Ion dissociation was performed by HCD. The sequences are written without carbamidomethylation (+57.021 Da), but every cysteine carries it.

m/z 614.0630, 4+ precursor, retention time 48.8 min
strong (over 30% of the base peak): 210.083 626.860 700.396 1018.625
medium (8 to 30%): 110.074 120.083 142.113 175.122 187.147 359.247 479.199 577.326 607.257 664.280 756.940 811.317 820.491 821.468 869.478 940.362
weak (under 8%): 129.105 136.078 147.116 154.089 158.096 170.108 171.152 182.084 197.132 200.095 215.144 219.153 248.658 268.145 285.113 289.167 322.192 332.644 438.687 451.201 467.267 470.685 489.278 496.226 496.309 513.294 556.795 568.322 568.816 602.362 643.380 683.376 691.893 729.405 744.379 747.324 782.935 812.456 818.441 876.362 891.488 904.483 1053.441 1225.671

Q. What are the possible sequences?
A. EVGGHQGM(+15.99)ELFVQRPEFHALR
Reliability: fairly confident
Next best: none

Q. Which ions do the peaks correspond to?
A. 110.074 -> immonium H; 120.083 -> immonium F; 158.096 -> y(1)-NH3; 175.122 -> y(1); 248.658 -> y(4)(2+); 322.192 -> y(5)(2+); 359.247 -> y(3); 467.267 -> y(11)(3+); 489.278 -> internal ELFV; 496.309 -> y(4); 513.294 -> y(8)(2+); 568.322 -> y(9)-H2O(2+); 568.816 -> y(9)-NH3(2+); 577.326 -> y(9)(2+); 626.860 -> y(10)(2+); 643.380 -> y(5); 700.396 -> y(11)(2+); 756.940 -> y(12)(2+); 812.456 -> y(13)-H2O(2+); 821.468 -> y(13)(2+); 869.478 -> y(7)

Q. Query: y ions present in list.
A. y1, y3, y4, y5, y7, y8, y9, y10, y11, y12 and y13.

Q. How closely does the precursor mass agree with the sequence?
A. Since the calculated m/z is 614.0590, the error works out to +6.5 ppm.